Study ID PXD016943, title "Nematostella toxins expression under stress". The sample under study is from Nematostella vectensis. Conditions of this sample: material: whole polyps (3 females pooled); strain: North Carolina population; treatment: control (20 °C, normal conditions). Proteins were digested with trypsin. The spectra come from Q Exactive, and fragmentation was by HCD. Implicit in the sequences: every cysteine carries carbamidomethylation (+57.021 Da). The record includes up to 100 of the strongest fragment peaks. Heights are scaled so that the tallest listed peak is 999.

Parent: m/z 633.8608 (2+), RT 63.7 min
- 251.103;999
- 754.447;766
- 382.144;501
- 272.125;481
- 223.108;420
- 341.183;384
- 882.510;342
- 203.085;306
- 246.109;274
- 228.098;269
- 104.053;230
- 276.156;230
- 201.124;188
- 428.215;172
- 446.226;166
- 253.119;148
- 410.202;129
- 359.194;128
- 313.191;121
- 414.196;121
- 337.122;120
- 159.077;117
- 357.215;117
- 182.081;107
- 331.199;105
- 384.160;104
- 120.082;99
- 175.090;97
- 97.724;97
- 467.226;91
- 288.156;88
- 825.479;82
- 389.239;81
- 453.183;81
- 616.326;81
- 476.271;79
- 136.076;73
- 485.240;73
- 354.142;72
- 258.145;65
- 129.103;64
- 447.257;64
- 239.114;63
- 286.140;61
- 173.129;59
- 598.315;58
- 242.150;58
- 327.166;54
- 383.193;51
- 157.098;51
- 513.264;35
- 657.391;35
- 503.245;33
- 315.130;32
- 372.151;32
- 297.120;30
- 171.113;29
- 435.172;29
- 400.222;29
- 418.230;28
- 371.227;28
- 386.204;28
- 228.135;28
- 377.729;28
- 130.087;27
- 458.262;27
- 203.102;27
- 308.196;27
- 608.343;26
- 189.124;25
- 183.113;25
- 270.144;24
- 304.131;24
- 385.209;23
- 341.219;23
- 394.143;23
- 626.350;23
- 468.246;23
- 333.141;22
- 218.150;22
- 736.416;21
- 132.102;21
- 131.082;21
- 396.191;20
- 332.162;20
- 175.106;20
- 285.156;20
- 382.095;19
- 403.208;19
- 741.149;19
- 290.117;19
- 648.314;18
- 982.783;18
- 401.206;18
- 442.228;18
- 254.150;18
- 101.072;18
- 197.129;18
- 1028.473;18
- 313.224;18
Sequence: VGDIGAPPITQAK
P(correct): 0.99
Mods: none | Monoisotopic mass: 1265.6980 Da | Error: +7.2 ppm | Cleavages seen: 8 of 12 | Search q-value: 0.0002 | Protein: Chitin-binding type-4 domain-containing protein (NEMVEDRAFT_v1g209103, A7SA41) | Protein positions: 127-139 | Species: Nematostella vectensis | Neutral mass: 1265.707 Da
Peak labels: 101.072 [Imm-Q] | 129.103 [a2] | 130.087 [y1-NH3] | 157.098 [b2] | 201.124 [y2-NH3] | 218.150 [y2] | 242.150 [int(IGA)] | 272.125 [b3] | 286.140 [int(GDI)] | 308.196 [int(PPI)] | 357.215 [a4] | 377.729 [y7++] | 385.209 [b4] | 442.228 [b5] | 447.257 [y4] | 513.264 [b6] | 608.343 [int(PPITQA)] | 657.391 [y6] | 754.447 [y7] | 825.479 [y8] | 882.510 [y9]